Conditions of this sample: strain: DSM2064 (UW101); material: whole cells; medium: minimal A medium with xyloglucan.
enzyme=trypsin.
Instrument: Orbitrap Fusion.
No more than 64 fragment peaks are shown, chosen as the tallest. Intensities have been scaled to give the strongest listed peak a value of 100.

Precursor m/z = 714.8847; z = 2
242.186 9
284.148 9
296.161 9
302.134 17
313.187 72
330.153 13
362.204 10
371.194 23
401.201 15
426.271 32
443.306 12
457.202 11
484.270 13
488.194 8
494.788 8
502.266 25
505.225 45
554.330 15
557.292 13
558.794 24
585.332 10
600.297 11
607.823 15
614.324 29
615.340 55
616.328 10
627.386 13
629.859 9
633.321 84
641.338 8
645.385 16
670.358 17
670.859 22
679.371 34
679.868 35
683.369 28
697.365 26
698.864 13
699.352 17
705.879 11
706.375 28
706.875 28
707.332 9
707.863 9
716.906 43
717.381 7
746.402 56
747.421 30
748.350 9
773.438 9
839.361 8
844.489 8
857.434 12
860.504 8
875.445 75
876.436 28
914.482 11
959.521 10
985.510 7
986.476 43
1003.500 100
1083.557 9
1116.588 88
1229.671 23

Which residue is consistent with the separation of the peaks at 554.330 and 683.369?
The two peaks differ by 129.039; this matches glutamate (E), residue mass 129.043.

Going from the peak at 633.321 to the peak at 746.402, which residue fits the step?
The distance between the peaks is 113.081, which fits the residue mass of leucine or isoleucine (L/I), 113.084.

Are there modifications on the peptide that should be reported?
The answer is no.

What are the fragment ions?
int IK = 242.19, b3-NH3+ = 296.16, b3+ = 313.19, int LQE = 371.19, b4+ = 426.27, y4-NH3+ = 488.19, y4+ = 505.23, b5+ = 554.33, y9++ = 558.79, y10++ = 615.34, y5+ = 633.32, y11-H2O++ = 670.36, y11-NH3++ = 670.86, y11++ = 679.37, y11++ M+1 = 679.87, b6+ = 683.37, parent-H2O++ = 705.88, parent-NH3++ = 706.38, parent-NH3++ M+1 = 706.88, y6+ = 746.40, y7-H2O+ = 857.43, y7+ = 875.45, y8-NH3+ = 986.48, y8+ = 1003.50, y9+ = 1116.59, y10+ = 1229.67

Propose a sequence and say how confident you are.
#1 AQILQEIKDNEK: 99%

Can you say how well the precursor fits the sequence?
Expected m/z 714.8883; deviation -5.0 ppm.